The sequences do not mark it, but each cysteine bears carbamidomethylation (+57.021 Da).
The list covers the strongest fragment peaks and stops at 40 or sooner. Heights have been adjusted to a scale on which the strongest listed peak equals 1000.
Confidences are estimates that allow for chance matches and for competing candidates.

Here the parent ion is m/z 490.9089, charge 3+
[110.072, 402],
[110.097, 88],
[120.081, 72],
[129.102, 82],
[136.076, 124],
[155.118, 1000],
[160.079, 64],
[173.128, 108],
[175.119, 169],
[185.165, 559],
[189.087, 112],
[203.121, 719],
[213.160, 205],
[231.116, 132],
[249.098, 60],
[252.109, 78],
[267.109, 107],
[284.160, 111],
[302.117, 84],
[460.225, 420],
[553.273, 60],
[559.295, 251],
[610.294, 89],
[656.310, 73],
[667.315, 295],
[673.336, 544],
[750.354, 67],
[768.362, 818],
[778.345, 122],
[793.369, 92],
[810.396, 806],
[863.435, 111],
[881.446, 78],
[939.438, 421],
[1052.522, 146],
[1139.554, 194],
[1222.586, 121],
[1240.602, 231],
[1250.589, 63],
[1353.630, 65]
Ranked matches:
1. VMTSIEHNVGNNR (prob. 0.99)
Formula: C59H99N21O21S
Intensity explained: 55%
Stretches of unproven order: V1-M2, G10-N12
Ions assigned: Imm-H 110.072, y1 175.119, internal TS 189.087, a2 203.121, b2 231.116, internal EH-H2O 249.098, internal HN 252.109, internal EH 267.109, y4 460.225, y5 559.295, y6-NH3 656.310, y6 673.336, y7-NH3 793.369, y7 810.396, y8 939.438, y9 1052.522, y10 1139.554, y11-H2O 1222.586, y11 1240.602, y12-H2O 1353.630

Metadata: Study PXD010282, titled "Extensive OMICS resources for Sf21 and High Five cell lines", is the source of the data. Organisms in this study: Spodoptera frugiperda and Trichoplusia ni. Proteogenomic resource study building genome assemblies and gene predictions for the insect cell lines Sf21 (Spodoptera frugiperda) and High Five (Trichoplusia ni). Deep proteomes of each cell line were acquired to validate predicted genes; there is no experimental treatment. Sample details: strain: Sf21; material: cells; extract: tryptic peptides, high pH reversed-phase prefractionated; method: MaxQuant Andromeda peak list, HCD FTMS. Proteolysis: trypsin. Note that fragments of known charge are reported as if singly charged.